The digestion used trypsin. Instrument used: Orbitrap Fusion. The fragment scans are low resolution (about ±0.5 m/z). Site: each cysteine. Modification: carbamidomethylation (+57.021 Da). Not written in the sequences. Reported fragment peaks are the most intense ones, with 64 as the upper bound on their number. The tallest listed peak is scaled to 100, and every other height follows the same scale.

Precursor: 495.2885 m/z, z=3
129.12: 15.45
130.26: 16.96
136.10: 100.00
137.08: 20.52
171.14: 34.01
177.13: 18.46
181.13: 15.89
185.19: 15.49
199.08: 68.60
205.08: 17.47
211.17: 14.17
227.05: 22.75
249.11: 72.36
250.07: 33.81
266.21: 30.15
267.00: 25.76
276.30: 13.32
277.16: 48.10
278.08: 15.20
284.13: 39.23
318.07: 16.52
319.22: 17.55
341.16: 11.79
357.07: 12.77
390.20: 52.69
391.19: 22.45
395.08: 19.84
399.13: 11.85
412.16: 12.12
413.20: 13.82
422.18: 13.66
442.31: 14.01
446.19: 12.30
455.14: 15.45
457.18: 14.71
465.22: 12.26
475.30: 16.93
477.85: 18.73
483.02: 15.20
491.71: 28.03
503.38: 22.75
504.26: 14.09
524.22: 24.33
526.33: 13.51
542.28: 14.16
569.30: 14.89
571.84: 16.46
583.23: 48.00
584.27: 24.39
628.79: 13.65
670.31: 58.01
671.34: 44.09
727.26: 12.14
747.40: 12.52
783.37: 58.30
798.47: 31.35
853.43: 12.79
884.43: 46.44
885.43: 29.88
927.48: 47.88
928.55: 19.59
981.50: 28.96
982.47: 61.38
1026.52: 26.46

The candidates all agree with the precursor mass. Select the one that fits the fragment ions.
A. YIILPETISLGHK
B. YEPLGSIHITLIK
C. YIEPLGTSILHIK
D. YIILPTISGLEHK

D, sequence YIILPTISGLEHK.

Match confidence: 0.99
Ion assignments:
284.13 → y_2
413.20 → y_3
526.33 → y_4
583.23 → y_5
670.31 → y_6
783.37 → y_7
884.43 → y_8
981.50 → y_9
491.71 → y_9^2+
277.16 → b_2
390.20 → b_3
503.38 → b_4
266.21 → y_2-H2O
249.11 → a_2
475.30 → a_4
136.10 → immonium Y
584.27 → y_5 13C
885.43 → y_8 13C